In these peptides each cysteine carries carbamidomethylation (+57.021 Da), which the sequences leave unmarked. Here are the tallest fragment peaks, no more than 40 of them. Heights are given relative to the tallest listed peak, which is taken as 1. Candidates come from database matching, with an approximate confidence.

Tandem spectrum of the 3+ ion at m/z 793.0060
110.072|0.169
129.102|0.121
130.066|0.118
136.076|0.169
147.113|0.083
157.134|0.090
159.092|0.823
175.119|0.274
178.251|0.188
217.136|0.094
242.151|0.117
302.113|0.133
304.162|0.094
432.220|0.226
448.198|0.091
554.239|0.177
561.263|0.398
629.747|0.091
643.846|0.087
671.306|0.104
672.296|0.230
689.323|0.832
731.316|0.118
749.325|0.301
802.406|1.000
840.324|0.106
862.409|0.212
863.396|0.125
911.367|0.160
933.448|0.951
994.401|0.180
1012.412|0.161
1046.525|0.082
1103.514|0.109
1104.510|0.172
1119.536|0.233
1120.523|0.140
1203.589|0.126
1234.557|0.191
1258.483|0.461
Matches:
#1 MGEVHDGNATMDWMIQEQER - very strong
Modified residues: none; Calculated mass: 2375.9933 Da; Error: +1.2 ppm; Intensity explained: 78%; Backbone bonds with an ion: 14 of 19; Organism: Moorella thermoacetica
Interpreted peaks:
  110.072 immonium H
  159.092 immonium W
  175.119 y1
  242.151 int IQ
  302.113 int DW
  304.162 y2
  432.220 y3
  554.239 b5
  561.263 y4
  629.747 b12^2
  671.306 y5-H2O
  672.296 y5-NH3
  689.323 y5
  749.325 y19^3
  802.406 y6
  840.324 b8
  911.367 b9
  933.448 y7
  994.401 b10-H2O
  1012.412 b10
  1119.536 y8
  1234.557 y9
  1258.483 b12

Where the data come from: In terms of species, the sample is from Moorella thermoacetica ATCC 39073. Proteins extracted with 1% SDS and 8 M urea, sonicated, trypsin digested, C18 spin column cleanup; EASY-nano-LC 1200 coupled to Orbitrap Fusion Lumos, DDA, label-free. Experimental condition: strain: ATCC 39073. The digesting enzyme was trypsin. Fragment spectra were generated by HCD and measured on Orbitrap Fusion Lumos.